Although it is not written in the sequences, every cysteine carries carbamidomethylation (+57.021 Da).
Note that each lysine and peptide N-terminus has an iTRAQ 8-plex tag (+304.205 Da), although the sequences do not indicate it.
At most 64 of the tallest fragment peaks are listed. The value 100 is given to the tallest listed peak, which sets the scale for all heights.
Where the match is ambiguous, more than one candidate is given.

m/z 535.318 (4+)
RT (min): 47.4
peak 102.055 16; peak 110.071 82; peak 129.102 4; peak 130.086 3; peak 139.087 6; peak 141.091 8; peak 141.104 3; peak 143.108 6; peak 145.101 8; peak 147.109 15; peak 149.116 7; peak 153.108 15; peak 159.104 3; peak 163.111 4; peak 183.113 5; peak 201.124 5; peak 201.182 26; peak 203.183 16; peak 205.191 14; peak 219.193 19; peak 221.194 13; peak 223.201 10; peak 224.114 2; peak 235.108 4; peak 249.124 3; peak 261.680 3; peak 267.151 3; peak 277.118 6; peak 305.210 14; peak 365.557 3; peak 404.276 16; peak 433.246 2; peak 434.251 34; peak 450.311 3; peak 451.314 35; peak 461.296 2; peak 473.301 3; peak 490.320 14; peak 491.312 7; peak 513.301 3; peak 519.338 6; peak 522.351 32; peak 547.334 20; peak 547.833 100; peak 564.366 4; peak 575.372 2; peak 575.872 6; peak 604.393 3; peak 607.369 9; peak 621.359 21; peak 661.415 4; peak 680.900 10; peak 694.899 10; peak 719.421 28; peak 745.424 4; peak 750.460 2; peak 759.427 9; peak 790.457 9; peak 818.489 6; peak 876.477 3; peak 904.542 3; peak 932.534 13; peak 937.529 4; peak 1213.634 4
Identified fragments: 451.314 y1 +K, 522.351 y2 +A, 261.680 y2 2+, 750.460 y4 +EV, 434.251 b1 +E, 547.334 b2 +I, 490.320 b3 2+ +K, 547.833 b4 2+ +D, 694.899 b6 2+ +FF, 759.427 b7 2+ +E, 604.393 y3-NH3, 519.338 a2, 661.415 internal IKD, 102.055 immonium E, 305.210 whole tag
Proposed peptide: EIKDFFEVAK
ID confidence: 0.99
Mods: only the fixed ones | Elemental formula: C79[13C]21H160N21[15N]3O26 | Calculated mass: 2137.2551 Da | Share of listed intensity explained: 40% | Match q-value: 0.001 | Stretches of unproven order: none

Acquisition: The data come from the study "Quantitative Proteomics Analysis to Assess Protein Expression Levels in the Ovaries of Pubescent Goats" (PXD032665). Origin (species): Capra hircus. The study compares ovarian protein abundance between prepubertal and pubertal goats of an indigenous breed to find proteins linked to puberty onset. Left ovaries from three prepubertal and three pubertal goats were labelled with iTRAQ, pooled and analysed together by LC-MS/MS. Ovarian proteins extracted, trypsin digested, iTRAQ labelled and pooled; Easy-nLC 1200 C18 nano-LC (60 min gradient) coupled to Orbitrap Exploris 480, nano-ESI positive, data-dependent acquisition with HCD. Conditions of this sample: strain: Anhui white goat; material: ovary; itraq mix: prepubertal and pubertal ovaries. The proteins underwent trypsin digestion.